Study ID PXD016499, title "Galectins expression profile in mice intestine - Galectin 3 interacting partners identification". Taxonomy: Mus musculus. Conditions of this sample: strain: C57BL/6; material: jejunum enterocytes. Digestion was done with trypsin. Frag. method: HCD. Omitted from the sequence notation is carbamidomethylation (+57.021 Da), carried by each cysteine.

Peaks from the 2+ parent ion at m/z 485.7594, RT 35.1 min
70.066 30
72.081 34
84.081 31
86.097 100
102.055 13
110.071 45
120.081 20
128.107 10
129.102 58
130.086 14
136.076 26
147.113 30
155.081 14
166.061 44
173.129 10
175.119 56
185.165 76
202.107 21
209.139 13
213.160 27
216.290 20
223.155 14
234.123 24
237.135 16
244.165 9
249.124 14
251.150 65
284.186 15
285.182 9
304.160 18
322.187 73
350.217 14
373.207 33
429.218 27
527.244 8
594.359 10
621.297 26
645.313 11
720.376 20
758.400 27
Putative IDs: {"IHVSPDFR": 0.99}
Calculated mass: 969.5032 Da
Intensity explained: 48%
Protein match: Apoptotic protease-activating factor 1 (Apaf1, O88879)
Species: Mus musculus
Residues the ladder does not order: S4-D6
Interpreted peaks:
ion	m/z
Imm-P	70.066
Imm-V	72.081
Imm-L/I	86.097
Imm-H	110.071
Imm-F	120.081
y1	175.119
internal HV-CO	209.139
a2	223.155
internal HV	237.135
b2	251.150
y2	322.187
b3	350.217
y7++	429.218
y5	621.297